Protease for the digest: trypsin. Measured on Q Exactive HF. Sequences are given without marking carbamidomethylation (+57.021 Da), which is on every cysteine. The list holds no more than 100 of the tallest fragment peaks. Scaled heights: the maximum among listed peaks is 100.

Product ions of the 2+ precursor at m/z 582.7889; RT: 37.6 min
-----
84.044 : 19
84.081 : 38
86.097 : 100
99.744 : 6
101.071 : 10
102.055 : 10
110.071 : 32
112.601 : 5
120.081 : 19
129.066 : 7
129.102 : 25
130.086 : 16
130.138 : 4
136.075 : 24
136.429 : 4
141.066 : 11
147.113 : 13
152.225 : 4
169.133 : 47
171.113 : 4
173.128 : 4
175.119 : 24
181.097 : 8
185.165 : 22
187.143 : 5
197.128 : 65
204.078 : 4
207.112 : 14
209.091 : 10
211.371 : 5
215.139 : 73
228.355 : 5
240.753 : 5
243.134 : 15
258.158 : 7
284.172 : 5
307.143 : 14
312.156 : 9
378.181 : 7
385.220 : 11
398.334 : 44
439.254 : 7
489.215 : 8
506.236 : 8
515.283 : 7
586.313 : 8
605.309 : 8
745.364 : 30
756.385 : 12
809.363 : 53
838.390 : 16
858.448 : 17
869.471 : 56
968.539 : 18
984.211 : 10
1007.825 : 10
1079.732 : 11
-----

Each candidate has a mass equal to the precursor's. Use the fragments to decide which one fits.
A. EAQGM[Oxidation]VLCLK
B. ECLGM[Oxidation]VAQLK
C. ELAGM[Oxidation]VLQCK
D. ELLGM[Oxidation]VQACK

D - ELLGM[Oxidation]VQACK.

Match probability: 0.99
Peak annotations: imm(E-H2O) 84.044, imm(K-NH3) 84.081, imm(L/I) 86.097, imm(Q) 101.071, a1 102.055, y1-H2O 129.102, y1-NH3 130.086, y1 147.113, a2 215.139, b2 243.134, y2 307.143, y3 378.181, y4-NH3 489.215, y4 506.236, y5 605.309, y7-CH4SO 745.364, y7 809.363, b8 858.448
Looks chimeric with: VPVIEIETHK (2+, m/z 582.83): b2 197.128, y2 284.172, y3 385.220, y6 756.385, y7 869.471, y8 968.539